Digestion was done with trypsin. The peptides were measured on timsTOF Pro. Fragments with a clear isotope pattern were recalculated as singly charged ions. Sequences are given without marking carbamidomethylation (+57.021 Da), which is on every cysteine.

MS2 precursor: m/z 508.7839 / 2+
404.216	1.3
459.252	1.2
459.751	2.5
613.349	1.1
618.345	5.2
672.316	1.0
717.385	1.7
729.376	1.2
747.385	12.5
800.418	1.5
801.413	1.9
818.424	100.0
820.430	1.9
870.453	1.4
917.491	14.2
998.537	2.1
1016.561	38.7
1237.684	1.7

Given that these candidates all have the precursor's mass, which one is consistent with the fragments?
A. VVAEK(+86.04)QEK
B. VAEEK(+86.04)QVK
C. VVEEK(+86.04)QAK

VVAEK(+86.04)QEK, labeled A.

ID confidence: probable, 90%
Peak assignments: y3 at 404.216; y7^2 at 459.252; b5 at 613.349; y4 at 618.345; y5-H2O at 729.376; y5 at 747.385; y6-H2O at 800.418; y6 at 818.424; b7 at 870.453; y7 at 917.491; parent at 1016.561